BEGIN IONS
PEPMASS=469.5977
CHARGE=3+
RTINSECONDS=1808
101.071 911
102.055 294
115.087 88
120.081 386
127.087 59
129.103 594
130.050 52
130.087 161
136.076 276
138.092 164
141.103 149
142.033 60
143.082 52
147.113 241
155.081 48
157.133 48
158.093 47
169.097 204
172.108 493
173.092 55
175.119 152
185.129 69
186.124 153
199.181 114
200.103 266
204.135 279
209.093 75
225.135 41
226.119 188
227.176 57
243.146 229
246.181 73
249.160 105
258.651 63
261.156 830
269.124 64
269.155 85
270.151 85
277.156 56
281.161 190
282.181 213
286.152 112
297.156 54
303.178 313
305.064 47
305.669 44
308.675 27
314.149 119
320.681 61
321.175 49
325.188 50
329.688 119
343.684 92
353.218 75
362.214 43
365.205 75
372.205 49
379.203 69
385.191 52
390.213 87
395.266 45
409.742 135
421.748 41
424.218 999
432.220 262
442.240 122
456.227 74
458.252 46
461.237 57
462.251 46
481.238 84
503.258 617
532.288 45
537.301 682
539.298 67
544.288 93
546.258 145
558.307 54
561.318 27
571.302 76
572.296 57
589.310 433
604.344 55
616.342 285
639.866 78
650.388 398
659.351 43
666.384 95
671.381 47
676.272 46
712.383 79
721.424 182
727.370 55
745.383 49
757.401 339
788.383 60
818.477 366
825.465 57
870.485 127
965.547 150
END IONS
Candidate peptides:
1. [Carbamidomethyl]-AANKFPAIIYGGK - 0.85
2. anything else - 0.15
Modified residues: carbamidomethylation on the N-terminus; Chemical formula: C66H103N17O17; Error: -0.4 ppm; Matched intensity: 66%; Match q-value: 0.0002; Observed mass: 1405.771 Da
Interpreted peaks:
424.218 y4
101.071 a1
261.156 y3
537.301 y5
129.103 y1-H2O
172.108 a2
589.310 b5
650.388 y6
120.081 Imm-F
818.477 y8
757.401 b7
204.135 y2
136.076 Imm-Y
200.103 b2
147.113 y1
243.146 y3-H2O
282.181 internal-PAI
169.097 internal-PA
721.424 y7
130.087 y1-NH3
186.124 y2-H2O
965.547 y9
141.103 internal-PA-CO
409.742 y8 2+
870.485 b8
442.240 b4
314.149 b3
199.181 internal-II-CO
286.152 a3
249.160 internal-IY-CO
343.684 b6 2+
390.213 internal-NKF
269.155 y5 2+
639.866 y12 2+
571.302 b5-H2O
379.203 b7 2+
185.129 internal-AI
227.176 internal-II
277.156 internal-IY
604.344 y11 2+
157.133 internal-AI-CO
395.266 internal-PAII
561.318 a5

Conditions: Protease used: trypsin. Peptide fragmentation: HCD.